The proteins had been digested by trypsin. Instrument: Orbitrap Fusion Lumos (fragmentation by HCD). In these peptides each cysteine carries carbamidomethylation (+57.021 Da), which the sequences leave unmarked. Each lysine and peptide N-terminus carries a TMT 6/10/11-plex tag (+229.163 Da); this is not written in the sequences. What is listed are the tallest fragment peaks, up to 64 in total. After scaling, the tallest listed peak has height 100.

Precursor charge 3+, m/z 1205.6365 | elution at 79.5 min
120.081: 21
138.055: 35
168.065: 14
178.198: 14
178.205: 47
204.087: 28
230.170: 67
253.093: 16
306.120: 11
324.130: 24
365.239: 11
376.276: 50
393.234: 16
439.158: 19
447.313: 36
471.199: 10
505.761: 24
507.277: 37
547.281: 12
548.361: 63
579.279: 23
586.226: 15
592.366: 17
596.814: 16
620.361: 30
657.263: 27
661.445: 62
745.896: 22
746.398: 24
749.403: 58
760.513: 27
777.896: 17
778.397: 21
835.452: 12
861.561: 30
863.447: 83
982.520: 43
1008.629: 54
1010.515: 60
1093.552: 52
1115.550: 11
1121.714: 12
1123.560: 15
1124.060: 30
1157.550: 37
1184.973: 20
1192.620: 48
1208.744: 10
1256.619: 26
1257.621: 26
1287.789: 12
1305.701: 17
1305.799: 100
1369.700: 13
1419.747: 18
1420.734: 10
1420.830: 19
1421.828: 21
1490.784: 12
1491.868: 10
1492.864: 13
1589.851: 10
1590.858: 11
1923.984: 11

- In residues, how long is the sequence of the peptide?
  28 residues.

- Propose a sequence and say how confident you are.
  YNLENFM[Oxidation]VINAVAFDHADPSIFTVLTAK [0.99]

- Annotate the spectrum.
  376.276,y1
447.313,y2
548.361,y3
661.445,y4
760.513,y5
861.561,y6
1008.629,y7
1121.714,y8
1208.744,y9
1305.799,y10
1420.830,y11
1491.868,y12
393.234,b1
507.277,b2
620.361,b3
749.403,b4
863.447,b5
1010.515,b6
1157.550,b7
1256.619,b8
1369.700,b9
1287.789,y10-H2O
1093.552,b7-CH4SO
1192.620,b8-CH4SO
1305.701,b9-CH4SO
1419.747,b10-CH4SO
1490.784,b11-CH4SO
1589.851,b12-CH4SO
365.239,a1
592.366,a3
835.452,a5
982.520,a6
253.093,internal DH
324.130,internal DHA
439.158,internal DHAD
471.199,internal AFDH
120.081,imm F
230.170,intact tag
1257.621,b8 M+1
1421.828,y11 M+1
1492.864,y12 M+1
1590.858,b12-CH4SO M+1